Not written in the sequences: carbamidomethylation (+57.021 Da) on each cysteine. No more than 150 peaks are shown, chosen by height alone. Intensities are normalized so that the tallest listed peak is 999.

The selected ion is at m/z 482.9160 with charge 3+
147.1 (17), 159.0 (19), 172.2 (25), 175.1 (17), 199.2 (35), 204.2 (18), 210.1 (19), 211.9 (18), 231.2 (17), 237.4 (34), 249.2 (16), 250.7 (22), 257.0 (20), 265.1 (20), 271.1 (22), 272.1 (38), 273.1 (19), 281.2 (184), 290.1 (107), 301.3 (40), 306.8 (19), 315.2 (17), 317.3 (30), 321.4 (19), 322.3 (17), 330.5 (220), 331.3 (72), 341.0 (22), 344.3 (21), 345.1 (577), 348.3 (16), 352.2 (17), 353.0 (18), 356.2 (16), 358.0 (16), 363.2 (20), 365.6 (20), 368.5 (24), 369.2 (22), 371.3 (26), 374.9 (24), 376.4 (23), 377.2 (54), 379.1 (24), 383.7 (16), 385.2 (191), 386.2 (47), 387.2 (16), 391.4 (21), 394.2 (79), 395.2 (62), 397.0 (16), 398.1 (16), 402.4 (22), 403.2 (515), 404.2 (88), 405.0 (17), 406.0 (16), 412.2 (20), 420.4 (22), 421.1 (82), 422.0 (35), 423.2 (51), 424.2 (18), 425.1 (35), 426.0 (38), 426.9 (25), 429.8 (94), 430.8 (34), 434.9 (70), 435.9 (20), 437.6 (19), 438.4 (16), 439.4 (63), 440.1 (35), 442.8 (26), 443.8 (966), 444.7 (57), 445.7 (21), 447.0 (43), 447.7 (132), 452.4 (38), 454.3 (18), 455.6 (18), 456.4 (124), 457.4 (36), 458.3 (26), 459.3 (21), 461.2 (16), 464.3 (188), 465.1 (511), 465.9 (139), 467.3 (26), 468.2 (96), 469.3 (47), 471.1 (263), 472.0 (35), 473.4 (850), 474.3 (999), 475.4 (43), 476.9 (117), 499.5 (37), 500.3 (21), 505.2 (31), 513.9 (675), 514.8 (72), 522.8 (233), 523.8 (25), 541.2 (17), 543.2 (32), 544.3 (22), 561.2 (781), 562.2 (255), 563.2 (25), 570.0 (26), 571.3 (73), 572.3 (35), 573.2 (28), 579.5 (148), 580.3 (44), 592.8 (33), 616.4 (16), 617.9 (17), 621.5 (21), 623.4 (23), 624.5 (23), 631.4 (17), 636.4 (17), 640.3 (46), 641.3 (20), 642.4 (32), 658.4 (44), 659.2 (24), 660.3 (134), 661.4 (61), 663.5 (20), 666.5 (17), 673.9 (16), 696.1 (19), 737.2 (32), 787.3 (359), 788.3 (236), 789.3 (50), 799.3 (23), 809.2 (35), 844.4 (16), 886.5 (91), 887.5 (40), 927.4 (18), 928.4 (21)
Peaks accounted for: 290.1 is y2 +DR, 403.2 is y3 +L, 474.3 is y4 +A, 561.2 is y5 +S, 281.2 is y5++, 660.3 is y6 +V, 330.5 is y6++, 571.3 is b4, 658.4 is b5 +S, 787.3 is b6 +E, 886.5 is b7 +V, 443.8 is b7++, 579.5 is b10++ +SAL, 429.8 is y8-H2O++, 640.3 is b5-H2O, 513.9 is b9-H2O++, 385.2 is b3 or b6-H2O++, 522.8 is b9++ or y9-H2O++, 476.9 is parent-H2O+++, 404.2 is y3 M+1, 475.4 is y4 M+1, 562.2 is y5 M+1, 572.3 is b4 M+1, 641.3 is b5-H2O M+1, 661.4 is y6 M+1, 788.3 is b6 M+1, 887.5 is b7 M+1
Match: RLDWSEVSALDR - 0.99
Theoretical neutral mass: 1445.7263 Da | Error: -0.1 ppm | Bond coverage: 7 of 11 | Source protein: Uncharacterized protein (CHLREDRAFT_94580, A0ABF7PHH5) | Residues the ladder does not order: R1-W4, D11-R12

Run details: Taxon: Chlamydomonas reinhardtii. Sample details: run type: fraction series; strain: UTEX 2337 (cell wall-less); material: whole cells; extract: nuclear extract (CelLytic PN kit); method: size exclusion fractionation (BioSep-SEC-s4000), Orbitrap Fusion; fraction: 14. The protease here was trypsin. Fragment tolerance: 0.5 m/z.